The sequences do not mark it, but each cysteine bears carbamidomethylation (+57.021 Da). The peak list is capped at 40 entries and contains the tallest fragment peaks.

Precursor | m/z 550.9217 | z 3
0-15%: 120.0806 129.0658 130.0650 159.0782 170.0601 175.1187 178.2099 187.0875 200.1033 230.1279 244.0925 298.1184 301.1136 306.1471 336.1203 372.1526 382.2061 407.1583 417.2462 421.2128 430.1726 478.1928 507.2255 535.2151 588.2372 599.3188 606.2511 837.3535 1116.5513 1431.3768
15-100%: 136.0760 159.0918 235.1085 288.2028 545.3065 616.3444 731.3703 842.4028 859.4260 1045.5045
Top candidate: GAGDYAAWQDAQEIR, firm, 98%
Modified residues: none; Theoretical neutral mass: 1649.7434 Da; Precursor error: -0.1 ppm; Matched intensity: 87%; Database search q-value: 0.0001; Taxon: Trichoplusia ni; Measured neutral mass: 1649.743 Da
Marked peaks:
y6: 731.3703
y7: 859.4260
immonium W: 159.0918
y5: 616.3444
y7-NH3: 842.4028
y8: 1045.5045
y4: 545.3065
y2: 288.2028
immonium Y: 136.0760
YA internal: 235.1085
y3: 417.2462
b2: 129.0658
y1: 175.1187
y9: 1116.5513
b4: 301.1136
GDY internal: 336.1203
QD internal: 244.0925
b6: 535.2151
b7: 606.2511
WQD internal: 430.1726
b7-H2O: 588.2372
AGDY internal: 407.1583
y7-H2O^2: 421.2128
AQ internal: 200.1033
YAA internal: 306.1471
y5-NH3: 599.3188

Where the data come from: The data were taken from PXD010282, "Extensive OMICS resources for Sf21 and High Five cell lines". The study covers Spodoptera frugiperda and Trichoplusia ni. Sample conditions: strain: High Five; material: cells; extract: tryptic peptides, high pH reversed-phase prefractionated; method: MaxQuant Andromeda peak list, HCD FTMS. Protease for the digest: trypsin. Charge deconvolution was applied to those fragments whose charge was readable.